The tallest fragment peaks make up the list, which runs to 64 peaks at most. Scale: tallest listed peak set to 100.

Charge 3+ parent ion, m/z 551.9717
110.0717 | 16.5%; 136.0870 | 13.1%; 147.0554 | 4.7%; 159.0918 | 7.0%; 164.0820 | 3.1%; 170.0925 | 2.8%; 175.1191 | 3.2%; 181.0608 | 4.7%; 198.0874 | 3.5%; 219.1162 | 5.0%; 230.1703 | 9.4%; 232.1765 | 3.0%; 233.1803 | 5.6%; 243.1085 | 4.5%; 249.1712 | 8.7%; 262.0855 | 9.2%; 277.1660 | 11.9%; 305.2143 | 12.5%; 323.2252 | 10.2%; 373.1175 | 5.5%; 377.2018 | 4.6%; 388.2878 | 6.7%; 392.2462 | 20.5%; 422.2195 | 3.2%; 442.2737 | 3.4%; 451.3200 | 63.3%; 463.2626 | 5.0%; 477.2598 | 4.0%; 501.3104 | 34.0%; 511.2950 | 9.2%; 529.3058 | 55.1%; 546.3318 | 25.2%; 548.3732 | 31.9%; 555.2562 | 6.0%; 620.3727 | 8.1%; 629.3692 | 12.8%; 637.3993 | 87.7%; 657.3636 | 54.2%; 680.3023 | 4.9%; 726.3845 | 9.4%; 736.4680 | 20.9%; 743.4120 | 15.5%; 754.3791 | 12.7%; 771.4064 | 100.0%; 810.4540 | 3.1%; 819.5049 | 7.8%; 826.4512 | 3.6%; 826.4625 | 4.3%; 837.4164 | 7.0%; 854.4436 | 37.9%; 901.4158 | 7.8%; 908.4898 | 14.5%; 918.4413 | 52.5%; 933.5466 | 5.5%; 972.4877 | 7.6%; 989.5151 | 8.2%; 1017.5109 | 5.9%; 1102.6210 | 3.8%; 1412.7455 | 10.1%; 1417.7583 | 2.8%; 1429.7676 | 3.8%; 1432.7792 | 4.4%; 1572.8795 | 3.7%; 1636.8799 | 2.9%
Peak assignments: 451.32: y1 | 637.40: y2 | 736.47: y3 | 392.25: b1 | 529.31: b2 | 657.36: b3 | 771.41: b4 | 918.44: b5 | 1017.51: b6 | 620.37: y2-NH3 | 819.50: y4-CH4SO | 933.55: y5-CH4SO | 511.30: b2-H2O | 754.38: b4-NH3 | 377.20: b4-H2O 2+ | 854.44: b5-CH4SO | 901.42: b5-NH3 | 501.31: a2 | 629.37: a3 | 743.41: a4 | 989.52: a6 | 243.11: internal-QN | 262.09: internal-NM(+15.99) | 110.07: Imm-H | 159.09: Imm-W | 305.21: intact tag
Top candidate: (+304.21)-SHQNM(+15.99)VWK(+304.21)
Certainty: very high
Molecular formula: C61[13C]14H118N16[15N]4O19S
Calculated monoisotopic mass: 1652.8954 Da
Mass error: -1.3 ppm
Bonds covered: 7 of 7
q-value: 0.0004
Protein: Endoglin (ENG, A0A9F2R3E2)
Organism: Python bivittatus

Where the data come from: The sample comes from Python bivittatus. Sample conditions: material: heart ventricle tissue; mixed: pooled feeding timepoints (TMT multiplex). Proteolytic enzyme: trypsin. Instrument used: Q Exactive HF-X. Note that fragments of known charge are reported as if singly charged.